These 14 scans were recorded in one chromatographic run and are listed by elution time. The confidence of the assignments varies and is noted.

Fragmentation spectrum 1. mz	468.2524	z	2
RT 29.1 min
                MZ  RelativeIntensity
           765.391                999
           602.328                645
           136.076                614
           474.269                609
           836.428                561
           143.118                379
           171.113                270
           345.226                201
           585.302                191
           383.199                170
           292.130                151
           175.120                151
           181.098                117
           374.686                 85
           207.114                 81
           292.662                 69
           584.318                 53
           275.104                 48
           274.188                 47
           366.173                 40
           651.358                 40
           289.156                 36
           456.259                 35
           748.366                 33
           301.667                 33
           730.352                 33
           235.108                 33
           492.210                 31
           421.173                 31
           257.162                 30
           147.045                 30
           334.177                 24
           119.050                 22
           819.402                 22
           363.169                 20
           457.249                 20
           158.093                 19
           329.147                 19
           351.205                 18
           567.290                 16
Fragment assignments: imm Y at 136.08, a2 at 143.12, y1-NH3 at 158.09, b2 at 171.11, y1 at 175.12, internal AY-CO at 207.11, internal AY at 235.11, y2-NH3 at 257.16, y2 at 274.19, internal YQ at 292.13, y5-H2O(2+) at 292.66, y5(2+) at 301.67, internal QEA at 329.15, b3 at 334.18, y3 at 345.23, internal AYQ at 363.17, y6-NH3(2+) at 374.69, y6(2+) at 383.20, internal YQE at 421.17, y4-H2O at 456.26, y4 at 474.27, internal AYQE at 492.21, y5-H2O at 584.32, y5-NH3 at 585.30, y5 at 602.33, y6-NH3 at 748.37, y6 at 765.39, y7-NH3 at 819.40, y7 at 836.43
Rank 1: VAYQEAVR - confident, 99%

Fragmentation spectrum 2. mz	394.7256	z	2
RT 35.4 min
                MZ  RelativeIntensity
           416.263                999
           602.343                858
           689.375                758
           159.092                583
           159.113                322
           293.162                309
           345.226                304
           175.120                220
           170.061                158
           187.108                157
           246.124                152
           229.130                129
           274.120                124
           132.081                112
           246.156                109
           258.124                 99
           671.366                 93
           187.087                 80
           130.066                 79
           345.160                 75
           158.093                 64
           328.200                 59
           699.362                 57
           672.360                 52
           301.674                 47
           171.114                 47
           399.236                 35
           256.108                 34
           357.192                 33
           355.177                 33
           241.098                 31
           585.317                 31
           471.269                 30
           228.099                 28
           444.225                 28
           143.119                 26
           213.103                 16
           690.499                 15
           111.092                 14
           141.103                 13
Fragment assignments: internal AV-CO at 143.12, y1-NH3 at 158.09, imm W at 159.09, a2 at 159.11, internal AV at 171.11, y1 at 175.12, b2 at 187.11, y2-NH3 at 229.13, internal SW-CO at 246.12, y2 at 246.16, internal SW-H2O at 256.11, internal WA at 258.12, internal SW at 274.12, y5-NH3(2+) at 293.16, y5(2+) at 301.67, y3-NH3 at 328.20, y3 at 345.23, b3-H2O at 355.18, internal WAV at 357.19, y4-NH3 at 399.24, y4 at 416.26, b4 at 444.23, y5-NH3 at 585.32, y5 at 602.34, y6-H2O at 671.37, y6 at 689.38
Rank 1: VSWAVAR - confident, 99%

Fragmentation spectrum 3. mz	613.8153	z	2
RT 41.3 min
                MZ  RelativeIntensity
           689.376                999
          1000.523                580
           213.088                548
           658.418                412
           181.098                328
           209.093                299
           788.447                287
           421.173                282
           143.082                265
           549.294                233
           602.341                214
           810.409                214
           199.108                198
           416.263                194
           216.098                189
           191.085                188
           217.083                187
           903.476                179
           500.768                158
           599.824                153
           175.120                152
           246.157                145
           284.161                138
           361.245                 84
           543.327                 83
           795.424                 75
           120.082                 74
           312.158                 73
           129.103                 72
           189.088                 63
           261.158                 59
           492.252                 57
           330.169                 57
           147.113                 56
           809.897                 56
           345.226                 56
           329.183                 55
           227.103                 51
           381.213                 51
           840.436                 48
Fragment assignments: y1 at 175.12, a2 at 199.11, b2-H2O at 209.09, internal PD at 213.09, b2 at 227.10, y2 at 246.16, internal PDV at 312.16, y3 at 345.23, y4 at 416.26, b4-H2O at 421.17, y9-NH3(2+) at 492.25, y9(2+) at 500.77, y10(2+) at 549.29, y5 at 602.34, y6 at 689.38, y7 at 788.45, y8 at 903.48, y9 at 1000.52
Rank 1: EPPDVSWAVAR - confident, 99%

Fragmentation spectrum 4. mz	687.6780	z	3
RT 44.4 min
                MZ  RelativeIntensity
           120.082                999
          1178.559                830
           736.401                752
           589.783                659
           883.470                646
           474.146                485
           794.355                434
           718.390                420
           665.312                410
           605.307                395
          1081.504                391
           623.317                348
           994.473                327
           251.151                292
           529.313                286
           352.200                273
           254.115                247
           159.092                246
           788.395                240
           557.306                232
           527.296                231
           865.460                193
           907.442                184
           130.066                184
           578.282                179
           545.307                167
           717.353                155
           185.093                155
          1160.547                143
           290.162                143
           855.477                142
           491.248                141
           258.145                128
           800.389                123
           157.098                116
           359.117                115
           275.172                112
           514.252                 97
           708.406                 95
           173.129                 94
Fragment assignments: imm F at 120.08, internal PS-CO at 157.10, internal PS at 185.09, b2 at 251.15, y2-NH3 at 258.15, y2 at 275.17, b3 at 352.20, y4 at 491.25, internal PSSLE at 514.25, y5 at 578.28, y11(2+) at 589.78, b6-H2O at 605.31, b6 at 623.32, y6 at 665.31, a7 at 708.41, b7-H2O at 718.39, b7 at 736.40, y7 at 794.36, a8 at 855.48, b8-H2O at 865.46, b8 at 883.47, y8 at 907.44, y9 at 994.47, y10 at 1081.50, y11-H2O at 1160.55, y11 at 1178.56
Rank 1: HLTPSSLFPSSLESSSEQK - confident, 99%

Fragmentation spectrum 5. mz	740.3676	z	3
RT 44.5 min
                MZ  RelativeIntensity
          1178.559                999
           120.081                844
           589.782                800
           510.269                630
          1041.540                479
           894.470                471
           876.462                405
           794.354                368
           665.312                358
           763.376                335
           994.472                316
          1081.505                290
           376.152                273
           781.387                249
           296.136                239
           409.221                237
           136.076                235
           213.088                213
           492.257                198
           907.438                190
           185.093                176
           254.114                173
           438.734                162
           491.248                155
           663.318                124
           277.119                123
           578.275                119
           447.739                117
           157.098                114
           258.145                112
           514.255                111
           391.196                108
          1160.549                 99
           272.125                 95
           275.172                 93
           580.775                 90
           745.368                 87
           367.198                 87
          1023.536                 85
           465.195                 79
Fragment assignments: imm F at 120.08, internal PS-CO at 157.10, internal PS at 185.09, internal PSS-H2O at 254.11, y2-NH3 at 258.15, internal PSS at 272.13, y2 at 275.17, b3 at 296.14, b8(2+) at 391.20, b4 at 409.22, b9-H2O(2+) at 438.73, b9(2+) at 447.74, y4 at 491.25, b5-H2O at 492.26, b5 at 510.27, internal PSSLE at 514.26, y5 at 578.28, y11-H2O(2+) at 580.78, y11(2+) at 589.78, y12(2+) at 663.32, y6 at 665.31, y14(2+) at 763.38, b8 at 781.39, y7 at 794.35, b9-H2O at 876.46, b9 at 894.47, y8 at 907.44, y9 at 994.47, b10-H2O at 1023.54, b10 at 1041.54, y10 at 1081.51, y11-H2O at 1160.55, y11 at 1178.56
Rank 1: SAHLTPSSLFPSSLESSSEQK - confident, 99%

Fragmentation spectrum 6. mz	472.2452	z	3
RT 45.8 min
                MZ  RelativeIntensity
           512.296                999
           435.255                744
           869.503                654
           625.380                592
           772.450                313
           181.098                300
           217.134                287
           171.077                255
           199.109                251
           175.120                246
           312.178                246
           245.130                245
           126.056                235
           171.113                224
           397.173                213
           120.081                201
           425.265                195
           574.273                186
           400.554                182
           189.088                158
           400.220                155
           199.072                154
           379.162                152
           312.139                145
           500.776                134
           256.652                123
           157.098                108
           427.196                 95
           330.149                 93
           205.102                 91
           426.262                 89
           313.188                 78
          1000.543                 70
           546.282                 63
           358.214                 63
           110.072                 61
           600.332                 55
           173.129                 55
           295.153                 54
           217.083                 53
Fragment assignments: imm H at 110.07, imm F at 120.08, internal PT-CO at 171.11, y1 at 175.12, internal PT-H2O at 181.10, a2 at 189.09, b2-H2O at 199.07, internal PT at 199.11, b2 at 217.08, internal PF-CO at 217.13, internal PF at 245.13, y4(2+) at 256.65, y2-NH3 at 295.15, internal PTM-H2O at 312.14, y2 at 312.18, internal PTM at 330.15, internal PFL at 358.21, b4-H2O at 397.17, y10(3+) at 400.22, y10(3+) isotope at 400.55, y3 at 425.27, y7(2+) at 435.26, y8(2+) at 500.78, y4 at 512.30, internal PTMPF at 574.27, y5 at 625.38, y6 at 772.45, y7 at 869.50, y8 at 1000.54
Rank 1: Q[Deamidated]SPTMPFLSLHR - confident, 99%

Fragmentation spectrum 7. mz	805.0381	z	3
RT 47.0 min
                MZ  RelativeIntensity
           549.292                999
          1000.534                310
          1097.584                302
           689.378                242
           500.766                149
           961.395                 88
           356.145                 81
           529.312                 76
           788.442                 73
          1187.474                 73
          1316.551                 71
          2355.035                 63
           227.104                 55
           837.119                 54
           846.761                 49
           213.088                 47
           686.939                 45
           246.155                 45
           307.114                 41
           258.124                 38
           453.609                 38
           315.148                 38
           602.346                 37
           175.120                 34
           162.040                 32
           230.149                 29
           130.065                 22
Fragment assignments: y1 at 175.12, internal DP at 213.09, internal PE at 227.10, y2 at 246.16, b2 at 258.12, b3 at 315.15, internal PEE at 356.15, y9(2+) at 500.77, y10(2+) at 549.29, y5 at 602.35, y6 at 689.38, y7 at 788.44, b9 at 961.40, y9 at 1000.53, y10 at 1097.58, b11 at 1187.47, b12 at 1316.55
Rank 1: WAGVDSTEDPEEPPDVSWAVAR - confident, 99%

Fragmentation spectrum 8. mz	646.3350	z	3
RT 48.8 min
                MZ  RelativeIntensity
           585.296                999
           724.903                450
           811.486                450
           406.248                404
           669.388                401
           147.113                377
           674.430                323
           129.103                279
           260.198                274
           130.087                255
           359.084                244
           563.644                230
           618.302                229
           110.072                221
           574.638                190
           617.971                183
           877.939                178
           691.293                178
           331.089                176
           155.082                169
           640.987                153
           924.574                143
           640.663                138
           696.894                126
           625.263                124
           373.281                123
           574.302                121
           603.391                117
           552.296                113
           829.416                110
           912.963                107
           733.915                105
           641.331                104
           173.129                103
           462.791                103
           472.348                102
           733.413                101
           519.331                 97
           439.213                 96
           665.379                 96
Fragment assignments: imm H at 110.07, y1-H2O at 129.10, y1-NH3 at 130.09, y1 at 147.11, internal PG at 155.08, y2 at 260.20, y3 at 373.28, y7(2+) at 406.25, internal HAMV at 439.21, y8(2+) at 462.79, y4 at 472.35, y9(2+) at 519.33, y5 at 603.39, y12(2+) at 669.39, y6 at 674.43, y13-NH3(2+) at 724.90, y13(2+) at 733.41, y13(2+) isotope at 733.92, y7 at 811.49, y8 at 924.57
Rank 1: RPGC[Carbamidomethyl]QGQDLLHAMVLLK selected as M+1 - tentative, 40%; RPGC[Carbamidomethyl]Q[Deamidated]GQDLLHAMVLLK - doubtful, 35%; R[Deamidated]PGC[Carbamidomethyl]QGQDLLHAMVLLK - doubtful, 15%

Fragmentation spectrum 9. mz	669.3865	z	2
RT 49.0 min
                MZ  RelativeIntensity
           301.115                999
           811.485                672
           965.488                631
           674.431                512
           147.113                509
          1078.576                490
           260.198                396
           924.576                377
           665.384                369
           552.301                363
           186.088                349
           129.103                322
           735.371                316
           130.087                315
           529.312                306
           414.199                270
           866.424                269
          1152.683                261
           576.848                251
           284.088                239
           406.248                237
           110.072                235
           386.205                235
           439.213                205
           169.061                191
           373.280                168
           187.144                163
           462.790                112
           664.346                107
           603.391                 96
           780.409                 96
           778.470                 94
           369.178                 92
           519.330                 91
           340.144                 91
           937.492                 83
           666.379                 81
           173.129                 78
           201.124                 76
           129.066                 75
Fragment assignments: imm H at 110.07, y1-H2O at 129.10, y1-NH3 at 130.09, y1 at 147.11, b2-NH3 at 169.06, b2 at 186.09, y2 at 260.20, b3-NH3 at 284.09, b3 at 301.12, internal HAM at 340.14, y3 at 373.28, a4 at 386.21, y7(2+) at 406.25, b4 at 414.20, internal HAMV at 439.21, y8(2+) at 462.79, y9(2+) at 519.33, y10(2+) at 576.85, y5 at 603.39, b6 at 664.35, y6 at 674.43, b7 at 735.37, y7 at 811.49, b8 at 866.42, y8 at 924.58, a9 at 937.49, b9 at 965.49, b10 at 1078.58, y10 at 1152.68
Rank 1: GQDLLHAMVLLK - confident, 99%

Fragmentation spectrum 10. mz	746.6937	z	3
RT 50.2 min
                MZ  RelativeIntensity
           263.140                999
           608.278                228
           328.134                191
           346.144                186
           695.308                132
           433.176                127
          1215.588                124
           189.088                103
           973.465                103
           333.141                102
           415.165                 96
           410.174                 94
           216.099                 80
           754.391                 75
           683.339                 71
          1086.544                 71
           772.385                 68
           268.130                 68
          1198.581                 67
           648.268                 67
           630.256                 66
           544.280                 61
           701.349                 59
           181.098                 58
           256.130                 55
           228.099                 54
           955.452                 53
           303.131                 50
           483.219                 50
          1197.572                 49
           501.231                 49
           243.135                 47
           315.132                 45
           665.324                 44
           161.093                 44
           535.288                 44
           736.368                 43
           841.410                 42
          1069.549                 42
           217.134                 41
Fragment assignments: a2 at 161.09, b2 at 189.09, internal SQ at 216.10, b3-H2O at 228.10, internal LE at 243.14, internal SPA at 256.13, y2 at 263.14, internal SQS at 303.13, b4-H2O at 315.13, internal PTM[Oxidation]-H2O at 328.13, b4 at 333.14, internal PTM[Oxidation] at 346.14, y3 at 410.17, internal SPTM[Oxidation] at 433.18, b6-H2O at 483.22, b6 at 501.23, y5-CH4SO at 544.28, y5 at 608.28, b8-H2O at 683.34, y6 at 695.31, b8 at 701.35, b9 at 772.39, b10-H2O at 841.41, b11-H2O at 955.45, b11 at 973.47, b12 at 1086.54, b13-H2O at 1197.57, b13-H2O isotope at 1198.58, b13 at 1215.59
Rank 1: STGSPASLASNLEISQSPTM[Oxidation]PF - confident, 99%

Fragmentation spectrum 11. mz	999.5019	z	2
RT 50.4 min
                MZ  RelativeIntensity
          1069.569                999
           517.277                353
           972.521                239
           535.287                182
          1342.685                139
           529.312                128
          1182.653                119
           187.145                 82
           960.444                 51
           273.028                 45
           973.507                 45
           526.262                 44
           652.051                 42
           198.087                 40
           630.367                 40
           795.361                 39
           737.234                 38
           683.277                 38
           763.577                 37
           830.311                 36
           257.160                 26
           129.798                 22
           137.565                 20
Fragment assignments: a2 at 257.16, y5 at 517.28, y11(2+) at 535.29, y6 at 630.37, y10 at 972.52, y11 at 1069.57, y12 at 1182.65, y13 at 1342.69
Rank 1: [Carbamyl]-LQSNLGC[Carbamidomethyl]LPPSSALPSGTR - fairly confident, 90%

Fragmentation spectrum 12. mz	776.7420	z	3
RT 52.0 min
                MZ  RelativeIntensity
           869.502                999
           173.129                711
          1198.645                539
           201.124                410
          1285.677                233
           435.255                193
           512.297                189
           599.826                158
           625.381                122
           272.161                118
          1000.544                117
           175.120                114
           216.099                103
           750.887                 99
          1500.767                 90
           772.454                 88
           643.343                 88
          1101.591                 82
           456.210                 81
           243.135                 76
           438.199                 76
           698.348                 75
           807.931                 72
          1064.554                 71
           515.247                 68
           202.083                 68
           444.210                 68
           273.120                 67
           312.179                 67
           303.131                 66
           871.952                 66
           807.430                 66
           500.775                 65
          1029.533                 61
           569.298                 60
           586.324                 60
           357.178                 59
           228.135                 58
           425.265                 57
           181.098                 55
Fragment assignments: a2 at 173.13, y1 at 175.12, b2 at 201.12, internal SN at 202.08, internal SQ at 216.10, internal NL at 228.14, internal LE at 243.14, b3 at 272.16, internal ASN at 273.12, internal SQS at 303.13, y2 at 312.18, internal NLE at 357.18, y3 at 425.27, y7(2+) at 435.26, internal SNLE at 444.21, b5-NH3 at 456.21, y8(2+) at 500.78, y4 at 512.30, b6-NH3 at 569.30, b6 at 586.32, y10(2+) at 599.83, y5 at 625.38, y11(2+) at 643.34, y13(2+) at 750.89, y6 at 772.45, y14(2+) at 807.43, y14(2+) isotope at 807.93, y7 at 869.50, y15(2+) at 871.95, y8 at 1000.54, y19(2+) at 1064.55, y9 at 1101.59, y10 at 1198.65, y11 at 1285.68, y13 at 1500.77
Rank 1: SLASNLEISQSPTMPFLSLHR - confident, 99%

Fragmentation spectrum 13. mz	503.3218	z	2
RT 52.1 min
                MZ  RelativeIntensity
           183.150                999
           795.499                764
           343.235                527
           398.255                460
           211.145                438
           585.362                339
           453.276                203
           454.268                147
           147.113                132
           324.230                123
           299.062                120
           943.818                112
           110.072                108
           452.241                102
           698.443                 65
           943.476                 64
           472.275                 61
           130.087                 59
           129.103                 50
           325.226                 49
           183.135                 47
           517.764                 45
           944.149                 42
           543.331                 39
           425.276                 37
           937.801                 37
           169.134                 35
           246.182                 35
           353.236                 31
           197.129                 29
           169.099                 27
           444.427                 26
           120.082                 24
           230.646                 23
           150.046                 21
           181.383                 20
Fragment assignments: y1-H2O at 129.10, y1-NH3 at 130.09, y1 at 147.11, internal PV-CO at 169.13, a2 at 183.15, internal PV at 197.13, b2 at 211.15, y2 at 246.18, internal LPI at 324.23, y3-H2O at 325.23, y3 at 343.24, y7(2+) at 398.26, y4-H2O at 454.27, y4 at 472.28, y5 at 585.36, y6 at 698.44, y7 at 795.50
Rank 1: PLPILEPVK - confident, 99%

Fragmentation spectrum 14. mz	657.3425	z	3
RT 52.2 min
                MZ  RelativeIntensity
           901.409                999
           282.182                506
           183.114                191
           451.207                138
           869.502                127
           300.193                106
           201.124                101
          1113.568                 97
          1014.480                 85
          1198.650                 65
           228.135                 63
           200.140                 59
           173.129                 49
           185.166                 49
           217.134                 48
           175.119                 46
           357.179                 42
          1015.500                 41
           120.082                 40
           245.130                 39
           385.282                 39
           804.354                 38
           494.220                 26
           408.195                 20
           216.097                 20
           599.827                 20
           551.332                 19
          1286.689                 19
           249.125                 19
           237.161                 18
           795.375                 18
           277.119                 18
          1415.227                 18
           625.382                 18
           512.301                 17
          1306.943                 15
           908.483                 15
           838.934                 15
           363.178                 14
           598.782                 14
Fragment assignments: imm F at 120.08, internal VT-CO at 173.13, y1 at 175.12, internal VT-H2O at 183.11, internal NI-CO at 200.14, internal VT at 201.12, internal PF-CO at 217.13, internal NI at 228.14, internal PF at 245.13, internal VTV-H2O at 282.18, internal VTV at 300.19, internal ENI at 357.18, y3 at 363.18, internal PFY at 408.20, y7(2+) at 451.21, y4 at 494.22, y6 at 804.35, y7 at 901.41, y8 at 1014.48, y9 at 1113.57
Rank 1: [Carbamyl]-TENIRVTVIPFYMGMR - fairly confident, 90%

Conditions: Source species: Homo sapiens. Fragmentation was carried out by HCD.